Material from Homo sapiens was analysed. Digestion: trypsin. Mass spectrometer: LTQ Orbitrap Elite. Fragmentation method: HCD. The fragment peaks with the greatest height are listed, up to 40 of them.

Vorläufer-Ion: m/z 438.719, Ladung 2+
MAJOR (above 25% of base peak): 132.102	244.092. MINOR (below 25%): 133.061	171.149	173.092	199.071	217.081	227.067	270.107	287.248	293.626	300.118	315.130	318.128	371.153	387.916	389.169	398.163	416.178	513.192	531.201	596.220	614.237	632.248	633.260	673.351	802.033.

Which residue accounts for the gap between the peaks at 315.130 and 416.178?
Taking the difference yields 101.048, in agreement with threonine (T), residue mass 101.048.

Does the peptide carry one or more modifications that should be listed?
No, none to report.

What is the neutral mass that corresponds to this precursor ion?
The m/z less the proton mass (1.00728), all multiplied by 2, is 875.423 Da.

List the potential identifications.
{"ENATTDLL": 0.98}

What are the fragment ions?
132.102 [y(1)] | 244.092 [b(2)] | 315.130 [b(3)] | 416.178 [b(4)] | 614.237 [b(6)-H2O] | 632.248 [b(6)] | 300.118 [int. TTD-H2O] | 217.081 [int. TD] | 318.128 [int. TTD] | 398.163 [b(4)-H2O] | 389.169 [int. ATTD] | 173.092 [int. AT] | 199.071 [int. TD-H2O] | 227.067 [b(2)-NH3]

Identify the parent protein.
Progranulin (GRN, P28799), residues 264 to 271.